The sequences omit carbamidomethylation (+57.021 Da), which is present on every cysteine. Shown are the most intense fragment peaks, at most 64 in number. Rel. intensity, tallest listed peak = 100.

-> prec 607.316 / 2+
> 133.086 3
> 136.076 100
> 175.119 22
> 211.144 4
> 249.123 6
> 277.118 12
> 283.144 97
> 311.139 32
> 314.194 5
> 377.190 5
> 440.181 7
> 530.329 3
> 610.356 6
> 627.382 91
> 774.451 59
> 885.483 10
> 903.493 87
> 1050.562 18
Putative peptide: YFEFPLLER, 99%
PTMs: none
Chemical formula: C60H84N12O15
Matched intensity: 98%
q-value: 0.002
From protein: Pannexin-3 (PANX3, Q96QZ0)
Taxon: Homo sapiens
Fragment assignments: Y immonium 136.076, a2 283.144, y5 627.382, y7 903.493, y6 774.451, b2 311.139, y1 175.119, y8 1050.562, int(FE) 277.118, y7-H2O 885.483, b3 440.181, int(FE-CO) 249.123, y5-NH3 610.356, y5^2 314.194, int(PL) 211.144, y4 530.329

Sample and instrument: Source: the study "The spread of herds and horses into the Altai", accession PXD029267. Origin (species): Homo sapiens. Ancient human dental calculus from Bronze and Iron Age burials was analysed by shotgun proteomics to detect dietary (dairy) proteins and their animal sources over time. Samples span the Early Bronze Age to the Late Iron Age, and some individuals were extracted twice with different protocols. The sample: material: dental calculus (ancient). Digest: trypsin. Measurements were performed with Q Exactive HF as the instrument.